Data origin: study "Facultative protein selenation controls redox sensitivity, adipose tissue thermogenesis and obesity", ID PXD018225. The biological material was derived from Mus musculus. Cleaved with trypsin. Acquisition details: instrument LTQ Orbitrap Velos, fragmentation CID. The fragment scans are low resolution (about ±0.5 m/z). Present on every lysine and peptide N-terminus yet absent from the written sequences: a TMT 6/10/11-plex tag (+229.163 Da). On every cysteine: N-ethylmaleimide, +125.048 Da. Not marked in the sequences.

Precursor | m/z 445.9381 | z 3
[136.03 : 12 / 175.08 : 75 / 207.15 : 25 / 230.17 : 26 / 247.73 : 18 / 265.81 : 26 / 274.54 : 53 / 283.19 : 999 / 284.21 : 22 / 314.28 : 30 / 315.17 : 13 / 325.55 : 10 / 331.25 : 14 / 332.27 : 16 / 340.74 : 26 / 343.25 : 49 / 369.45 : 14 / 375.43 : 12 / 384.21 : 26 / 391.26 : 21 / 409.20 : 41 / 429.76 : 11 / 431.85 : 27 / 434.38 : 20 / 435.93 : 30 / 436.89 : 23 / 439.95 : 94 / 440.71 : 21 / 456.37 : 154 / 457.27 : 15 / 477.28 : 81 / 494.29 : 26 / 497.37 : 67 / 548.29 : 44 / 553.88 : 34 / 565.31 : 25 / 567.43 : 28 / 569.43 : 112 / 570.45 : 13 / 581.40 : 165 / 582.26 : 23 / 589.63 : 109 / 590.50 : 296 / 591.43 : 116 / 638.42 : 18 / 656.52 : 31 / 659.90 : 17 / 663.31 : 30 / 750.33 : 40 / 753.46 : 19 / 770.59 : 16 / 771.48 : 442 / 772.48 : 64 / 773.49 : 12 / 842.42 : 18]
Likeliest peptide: ILISDAYRR (confidence 99%)
Modified residues: only the fixed ones; Monoisotopic mass: 1334.7873 Da; Bonds covered: 7 of 8; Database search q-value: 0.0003; From protein: Mitochondrial inner membrane m-AAA protease component AFG3L2 (Afg3l2, Q8JZQ2); Position in protein: 702-710; Residues whose order the peaks leave open: Y7-R8
Fragment ions:
[136.03 : 12 none / 175.08 : 75 y1 / 207.15 : 25 none / 230.17 : 26 none / 247.73 : 18 none / 265.81 : 26 none / 274.54 : 53 none / 283.19 : 999 y4²⁺ / 284.21 : 22 none / 314.28 : 30 y2-NH3 / 315.17 : 13 none / 325.55 : 10 none / 331.25 : 14 none / 332.27 : 16 none / 340.74 : 26 y5²⁺ / 343.25 : 49 b1 / 369.45 : 14 none / 375.43 : 12 none / 384.21 : 26 y6²⁺ / 391.26 : 21 none / 409.20 : 41 none / 429.76 : 11 none / 431.85 : 27 none / 434.38 : 20 none / 435.93 : 30 none / 436.89 : 23 none / 439.95 : 94 precursor-H2O³⁺ / 440.71 : 21 none / 456.37 : 154 b2 / 457.27 : 15 b2 iso1 / 477.28 : 81 y3-NH3 / 494.29 : 26 y3 / 497.37 : 67 y8²⁺ / 548.29 : 44 y4-NH3 / 553.88 : 34 none / 565.31 : 25 y4 / 567.43 : 28 none / 569.43 : 112 b3 / 570.45 : 13 b3 iso1 / 581.40 : 165 b8²⁺ / 582.26 : 23 none / 589.63 : 109 none / 590.50 : 296 none / 591.43 : 116 none / 638.42 : 18 none / 656.52 : 31 b4 / 659.90 : 17 none / 663.31 : 30 y5-NH3 / 750.33 : 40 y6-NH3 / 753.46 : 19 none / 770.59 : 16 none / 771.48 : 442 b5 / 772.48 : 64 b5 iso1 / 773.49 : 12 none / 842.42 : 18 none]